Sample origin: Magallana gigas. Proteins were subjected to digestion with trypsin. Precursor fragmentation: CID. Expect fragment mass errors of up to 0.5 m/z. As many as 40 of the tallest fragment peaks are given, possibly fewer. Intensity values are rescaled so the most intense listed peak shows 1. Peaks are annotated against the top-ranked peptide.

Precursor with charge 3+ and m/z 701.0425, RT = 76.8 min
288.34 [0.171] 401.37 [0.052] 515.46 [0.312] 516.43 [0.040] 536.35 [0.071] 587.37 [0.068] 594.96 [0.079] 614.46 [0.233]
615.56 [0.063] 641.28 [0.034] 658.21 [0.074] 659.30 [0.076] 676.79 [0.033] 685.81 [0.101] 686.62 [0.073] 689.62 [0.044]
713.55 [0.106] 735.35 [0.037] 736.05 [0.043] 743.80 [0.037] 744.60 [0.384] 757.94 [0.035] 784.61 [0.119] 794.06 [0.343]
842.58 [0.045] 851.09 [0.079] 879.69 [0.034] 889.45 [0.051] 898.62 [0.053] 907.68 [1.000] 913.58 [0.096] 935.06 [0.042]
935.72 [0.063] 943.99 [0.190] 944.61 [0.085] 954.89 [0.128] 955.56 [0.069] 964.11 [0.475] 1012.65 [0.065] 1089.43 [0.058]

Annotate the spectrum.
907.68 → b18++
964.11 → b19++
744.60 → b15++
794.06 → b16++
515.46 → y4
614.46 → y5
943.99 → y18++
288.34 → y2
784.61 → y7
713.55 → y6
685.81 → b14-H2O++
913.58 → y8
594.96 → b12++
851.09 → b17++
659.30 → b13++
536.35 → b11-H2O++
587.37 → b5
1012.65 → y9
615.56 → y5 iso1
898.62 → b18-H2O++
401.37 → y3
889.45 → b9
935.06 → y18-H2O++
516.43 → y4 iso1
757.94 → y15++
879.69 → y17++

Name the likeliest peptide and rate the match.
TIENEASGSTVVEAVVNLLR 0.99